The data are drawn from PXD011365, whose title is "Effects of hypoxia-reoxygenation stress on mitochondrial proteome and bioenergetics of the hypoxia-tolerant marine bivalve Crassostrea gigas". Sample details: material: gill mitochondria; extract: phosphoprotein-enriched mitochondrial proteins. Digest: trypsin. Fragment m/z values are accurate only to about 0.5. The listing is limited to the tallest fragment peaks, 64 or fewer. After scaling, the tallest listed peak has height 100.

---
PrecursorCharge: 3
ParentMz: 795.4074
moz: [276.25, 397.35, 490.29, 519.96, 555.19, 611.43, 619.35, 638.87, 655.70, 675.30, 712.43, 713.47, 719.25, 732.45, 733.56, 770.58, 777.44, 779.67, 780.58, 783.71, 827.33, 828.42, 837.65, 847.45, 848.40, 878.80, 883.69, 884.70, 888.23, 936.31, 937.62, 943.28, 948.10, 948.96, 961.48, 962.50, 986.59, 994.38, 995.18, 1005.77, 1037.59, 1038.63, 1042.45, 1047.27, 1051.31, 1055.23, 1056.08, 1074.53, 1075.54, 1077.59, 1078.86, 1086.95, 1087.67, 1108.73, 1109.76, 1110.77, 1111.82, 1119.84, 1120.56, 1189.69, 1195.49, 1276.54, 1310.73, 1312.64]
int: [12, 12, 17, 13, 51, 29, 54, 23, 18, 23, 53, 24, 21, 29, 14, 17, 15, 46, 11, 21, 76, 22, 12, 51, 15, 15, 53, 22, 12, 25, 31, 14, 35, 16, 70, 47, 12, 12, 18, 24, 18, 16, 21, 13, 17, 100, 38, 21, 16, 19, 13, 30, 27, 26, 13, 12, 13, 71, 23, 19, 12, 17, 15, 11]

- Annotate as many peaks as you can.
  b20 2+ = 1055.23 | b21 2+ = 1119.84 | y8 = 961.48 | y5 = 619.35 | b7 or b14 2+ = 712.43 | b17 2+ = 883.69 | y7 = 847.45 | b11 2+ = 555.19 | y8 iso1 = 962.50 | y14 2+ = 779.67 | b18 2+ = 948.10 | y20 2+ = 1086.95 | b6 = 611.43 | y6 = 732.45 | b11 = 1108.73 | b19 2+ = 1005.77 | y11 2+ = 638.87 | y9 = 1074.53 | y20-H2O 2+ = 1077.59 | y10 = 1189.69 | b10 = 1037.59 | y14-H2O 2+ = 770.58 | y19 2+ = 1051.31 | y11 = 1276.54 | y4 = 490.29 | y9 iso1 = 1075.54 | b13 = 1310.73 | y7 iso1 = 848.40 | y6 iso1 = 733.56 | b11 iso1 = 1109.76 | b4 = 397.35 | y18 2+ = 994.38 | y2 = 276.25

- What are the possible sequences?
  VLAIDVTDPLASDLNDIEDVEK (prob. 0.99)